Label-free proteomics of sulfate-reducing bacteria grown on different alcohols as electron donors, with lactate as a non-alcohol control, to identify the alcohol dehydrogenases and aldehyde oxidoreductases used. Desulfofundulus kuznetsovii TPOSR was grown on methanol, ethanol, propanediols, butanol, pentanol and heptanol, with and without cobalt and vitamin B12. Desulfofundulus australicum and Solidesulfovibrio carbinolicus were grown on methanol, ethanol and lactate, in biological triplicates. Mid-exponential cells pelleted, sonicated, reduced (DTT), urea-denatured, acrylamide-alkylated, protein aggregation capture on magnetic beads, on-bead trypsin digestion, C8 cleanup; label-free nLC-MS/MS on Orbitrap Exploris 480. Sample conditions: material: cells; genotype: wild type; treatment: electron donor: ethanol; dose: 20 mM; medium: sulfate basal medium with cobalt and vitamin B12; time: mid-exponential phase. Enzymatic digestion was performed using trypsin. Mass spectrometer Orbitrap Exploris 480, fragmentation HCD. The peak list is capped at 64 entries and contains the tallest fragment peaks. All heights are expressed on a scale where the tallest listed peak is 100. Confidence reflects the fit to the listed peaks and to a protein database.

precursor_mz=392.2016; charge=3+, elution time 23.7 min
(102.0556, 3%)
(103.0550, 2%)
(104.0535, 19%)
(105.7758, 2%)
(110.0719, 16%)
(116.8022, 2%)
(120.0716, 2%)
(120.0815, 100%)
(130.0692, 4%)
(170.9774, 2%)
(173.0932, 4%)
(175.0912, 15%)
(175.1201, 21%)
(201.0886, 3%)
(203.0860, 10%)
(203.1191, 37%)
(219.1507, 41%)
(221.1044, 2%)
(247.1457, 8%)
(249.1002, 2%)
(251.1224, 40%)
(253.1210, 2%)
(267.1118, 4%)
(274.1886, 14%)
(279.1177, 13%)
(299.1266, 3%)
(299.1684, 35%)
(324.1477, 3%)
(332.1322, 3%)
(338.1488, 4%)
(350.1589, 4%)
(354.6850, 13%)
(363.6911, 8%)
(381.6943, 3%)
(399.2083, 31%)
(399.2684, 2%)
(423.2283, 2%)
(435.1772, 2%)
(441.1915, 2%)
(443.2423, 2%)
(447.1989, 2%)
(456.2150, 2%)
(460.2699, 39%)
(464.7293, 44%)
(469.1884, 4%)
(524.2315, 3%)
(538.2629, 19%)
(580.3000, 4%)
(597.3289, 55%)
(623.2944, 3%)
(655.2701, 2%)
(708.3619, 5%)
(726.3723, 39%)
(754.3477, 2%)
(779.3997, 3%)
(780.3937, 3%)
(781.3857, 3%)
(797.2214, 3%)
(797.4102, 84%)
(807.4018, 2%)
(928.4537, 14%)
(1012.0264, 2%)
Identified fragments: y1 at 175.1201 | y2 at 274.1886 | y3 at 460.2699 | y4 at 597.3289 | y4^2+ at 299.1684 | y5 at 726.3723 | y5^2+ at 363.6911 | y6 at 797.4102 | y6^2+ at 399.2083 | y7 at 928.4537 | y7^2+ at 464.7293 | y8^2+ at 538.2629 | b2 at 247.1457 | y3-NH3 at 443.2423 | y4-NH3 at 580.3000 | y5-H2O at 708.3619 | y5-H2O^2+ at 354.6850 | y6-H2O at 779.3997 | y7-NH3^2+ at 456.2150 | a2 at 219.1507 | int AE-CO at 173.0932 | int MA-CO at 175.0912 | int AE at 201.0886 | int MA at 203.0860 | int EH-H2O at 249.1002 | int FM-CO at 251.1224 | int EH at 267.1118 | int FM at 279.1177 | int HW at 324.1477 | int MAE at 332.1322 | int AEH at 338.1488 | int MAEH at 469.1884 | int AEHW at 524.2315 | immonium E at 102.0556 | immonium M at 104.0535 | immonium H at 110.0719 | immonium F at 120.0815
Assignment: VFMAEHWVR (prob. 99%)
Mods: none; Elemental formula: C55H79N15O12S; Monoisotopic mass: 1173.5753 Da; Error: +6.5 ppm; Share of listed intensity explained: 89%; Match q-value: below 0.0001; From protein: Uncharacterized protein (C3Y92_19315, A0A4P6HPN7); Location: 14-22; Order not fixed by the main ion series: none